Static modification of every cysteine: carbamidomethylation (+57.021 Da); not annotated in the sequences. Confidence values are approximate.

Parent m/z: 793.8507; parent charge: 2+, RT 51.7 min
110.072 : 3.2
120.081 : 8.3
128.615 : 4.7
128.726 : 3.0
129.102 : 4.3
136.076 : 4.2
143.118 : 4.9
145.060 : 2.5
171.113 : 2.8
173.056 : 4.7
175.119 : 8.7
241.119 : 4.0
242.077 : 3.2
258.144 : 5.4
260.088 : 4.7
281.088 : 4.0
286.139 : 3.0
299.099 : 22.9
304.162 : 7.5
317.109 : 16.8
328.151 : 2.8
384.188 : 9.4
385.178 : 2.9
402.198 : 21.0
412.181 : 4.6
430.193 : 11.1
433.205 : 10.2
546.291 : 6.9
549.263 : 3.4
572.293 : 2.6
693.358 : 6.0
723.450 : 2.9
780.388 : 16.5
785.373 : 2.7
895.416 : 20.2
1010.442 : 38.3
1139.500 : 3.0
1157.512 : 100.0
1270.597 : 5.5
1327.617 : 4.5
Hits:
1) GDSGIFDDSFIEER	confident
Error: -1.8 ppm | Share of listed intensity explained: 86% | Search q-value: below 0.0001 | Measured neutral mass: 1585.687 Da | Order not shown by the fragments: G1-D2
Peak annotations:
110.072 : 3.2 none
120.081 : 8.3 F immonium
128.615 : 4.7 none
128.726 : 3.0 none
129.102 : 4.3 none
136.076 : 4.2 none
143.118 : 4.9 internal GI-28
145.060 : 2.5 a2
171.113 : 2.8 internal GI
173.056 : 4.7 b2
175.119 : 8.7 y1
241.119 : 4.0 none
242.077 : 3.2 b3-18
258.144 : 5.4 internal SGI
260.088 : 4.7 b3
281.088 : 4.0 none
286.139 : 3.0 none
299.099 : 22.9 b4-18
304.162 : 7.5 y2
317.109 : 16.8 b4
328.151 : 2.8 none
384.188 : 9.4 none
385.178 : 2.9 none
402.198 : 21.0 a5
412.181 : 4.6 b5-18
430.193 : 11.1 b5
433.205 : 10.2 y3
546.291 : 6.9 y4
549.263 : 3.4 none
572.293 : 2.6 none
693.358 : 6.0 y5
723.450 : 2.9 none
780.388 : 16.5 y6
785.373 : 2.7 none
895.416 : 20.2 y7
1010.442 : 38.3 y8
1139.500 : 3.0 y9-18
1157.512 : 100.0 y9
1270.597 : 5.5 y10
1327.617 : 4.5 y11

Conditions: The sample derives from Scophthalmus maximus. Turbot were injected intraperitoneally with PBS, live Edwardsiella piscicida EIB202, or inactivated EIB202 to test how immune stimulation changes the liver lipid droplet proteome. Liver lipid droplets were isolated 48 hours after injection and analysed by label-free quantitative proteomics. The sample: material: liver lipid droplets; time: 48 hours post-injection; treatment: PBS injection (control). Protease used: trypsin. The instrument was Q Exactive HF, and the fragmentation method was HCD.